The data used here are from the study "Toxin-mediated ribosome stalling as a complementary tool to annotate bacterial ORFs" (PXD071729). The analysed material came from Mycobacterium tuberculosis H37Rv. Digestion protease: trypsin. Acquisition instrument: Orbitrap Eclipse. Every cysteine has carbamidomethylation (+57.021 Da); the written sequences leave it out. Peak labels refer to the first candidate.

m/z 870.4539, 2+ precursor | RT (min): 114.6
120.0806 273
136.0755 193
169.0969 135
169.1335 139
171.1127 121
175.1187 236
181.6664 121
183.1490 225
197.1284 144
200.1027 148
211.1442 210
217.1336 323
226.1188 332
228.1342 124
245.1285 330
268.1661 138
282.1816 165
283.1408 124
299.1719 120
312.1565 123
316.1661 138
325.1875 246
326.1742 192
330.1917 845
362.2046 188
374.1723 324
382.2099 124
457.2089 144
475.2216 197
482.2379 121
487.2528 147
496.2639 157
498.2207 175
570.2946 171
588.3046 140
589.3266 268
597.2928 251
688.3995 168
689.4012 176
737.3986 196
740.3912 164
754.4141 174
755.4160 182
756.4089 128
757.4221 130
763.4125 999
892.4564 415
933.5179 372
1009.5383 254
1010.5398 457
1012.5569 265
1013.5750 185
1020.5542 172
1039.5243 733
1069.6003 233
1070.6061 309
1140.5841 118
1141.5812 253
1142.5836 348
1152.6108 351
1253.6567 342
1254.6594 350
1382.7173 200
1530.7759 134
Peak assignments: y1 at 175.12, y4 at 482.24, y7 at 763.41, y7^2+ at 382.21, y8 at 892.46, y9 at 1039.52, y10 at 1152.61, y11 at 1253.66, b2 at 211.14, b4 at 487.25, b5 at 588.30, b5-18 at 570.29, a2 at 183.15, internal PAI at 282.18, internal PFE at 374.17, internal PFET at 475.22, immonium F at 120.08, immonium Y at 136.08, y11 isotope at 1254.66
Best hit: LPFETLFEPAISYGR
ID confidence: secure
Theoretical neutral mass: 1738.8930 Da; Bonds covered: 8 of 14; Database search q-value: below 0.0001; Source protein: Glutathione hydrolase proenzyme (ggtA, I6X9S5); Protein positions: 115-129; Organism: Mycobacterium tuberculosis; Neutral mass: 1738.893 Da